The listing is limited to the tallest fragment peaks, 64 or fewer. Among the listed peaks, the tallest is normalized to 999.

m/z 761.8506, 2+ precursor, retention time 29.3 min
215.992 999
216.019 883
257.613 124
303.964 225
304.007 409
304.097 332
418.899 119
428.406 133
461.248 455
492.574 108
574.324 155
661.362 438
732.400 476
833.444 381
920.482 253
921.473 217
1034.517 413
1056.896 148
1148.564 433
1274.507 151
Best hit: DGMANNSTASISQAR, firm
Precursor error: +1.6 ppm
Matched intensity: 49%
Backbone bonds with an ion: 9 of 14
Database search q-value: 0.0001
Source protein: Guanine nucleotide-binding protein subunit gamma (gng4, A0A8M9Q1C1)
Protein's organism: Danio rerio
Residues the ladder does not order: D1-M3, S12-R15
Labelled peaks: b3 at 304.097, y4 at 461.248, y5 at 574.324, y6 at 661.362, y7 at 732.400, y8 at 833.444, y9 at 920.482, y10 at 1034.517, y11 at 1148.564

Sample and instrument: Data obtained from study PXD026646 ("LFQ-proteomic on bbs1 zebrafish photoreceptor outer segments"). Sample origin: Danio rerio. Digestion of the proteins employed trypsin. Note that the data were acquired on Q Exactive HF with HCD fragmentation.